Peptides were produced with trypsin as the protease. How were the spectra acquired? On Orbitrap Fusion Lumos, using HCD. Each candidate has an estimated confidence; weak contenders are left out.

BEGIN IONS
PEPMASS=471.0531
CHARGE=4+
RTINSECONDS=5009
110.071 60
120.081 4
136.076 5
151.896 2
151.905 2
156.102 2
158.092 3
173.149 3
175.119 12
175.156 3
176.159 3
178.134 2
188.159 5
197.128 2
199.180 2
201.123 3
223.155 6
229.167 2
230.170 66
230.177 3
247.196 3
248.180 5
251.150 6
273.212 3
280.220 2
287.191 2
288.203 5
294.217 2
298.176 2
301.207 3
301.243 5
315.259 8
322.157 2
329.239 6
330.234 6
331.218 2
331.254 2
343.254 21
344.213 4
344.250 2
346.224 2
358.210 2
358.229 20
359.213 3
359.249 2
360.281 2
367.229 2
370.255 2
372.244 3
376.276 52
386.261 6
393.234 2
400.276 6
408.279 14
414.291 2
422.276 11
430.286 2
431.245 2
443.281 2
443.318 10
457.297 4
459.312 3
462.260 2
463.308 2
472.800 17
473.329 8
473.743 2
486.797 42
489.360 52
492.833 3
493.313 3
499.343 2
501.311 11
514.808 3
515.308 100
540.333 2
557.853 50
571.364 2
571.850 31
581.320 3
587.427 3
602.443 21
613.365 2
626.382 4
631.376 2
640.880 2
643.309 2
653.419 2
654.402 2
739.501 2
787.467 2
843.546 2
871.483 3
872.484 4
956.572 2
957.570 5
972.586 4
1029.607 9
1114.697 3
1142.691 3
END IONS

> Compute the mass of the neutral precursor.
The calculation (m/z − 1.00728) × 4 returns 1880.183 Da.

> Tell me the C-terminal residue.
K (lysine).

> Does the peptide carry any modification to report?
Yes. Modification list: a TMT 6/10/11-plex tag on the N-terminus, a TMT 6/10/11-plex tag on K1 and a TMT 6/10/11-plex tag on K11.

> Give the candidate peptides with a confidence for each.
#1 (tmt)-K(tmt)QGAEGLHLIK(tmt) (prob. 99%)

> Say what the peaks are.
H immonium: 110.071
LH-CO internal: 223.155
tag ion: 230.170
LH internal: 251.150
b1 2+: 294.217
y1-NH3: 359.249
y4 2+: 370.255
y1: 376.276
b4 2+: 422.276
b5 2+: 486.797
y2: 489.360
b6 2+: 515.308
b7 2+: 571.850
b1: 587.427
y3: 602.443
b8-H2O 2+: 631.376
y4: 739.501
b4: 843.546
b5: 972.586
b6: 1029.607
a7: 1114.697
b7: 1142.691

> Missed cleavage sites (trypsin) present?
1 left uncut: after K1.

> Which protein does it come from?
Mitochondrial ribosomal protein S22 (MRPS22, A0A4X1TRE7), residues 341 to 351; number of other genes with the same peptide: 3.

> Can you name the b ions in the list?
b1, b4, b5, b6 and b7.

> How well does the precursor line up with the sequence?
Compared with the calculated m/z (471.0527), the error amounts to +0.9 ppm.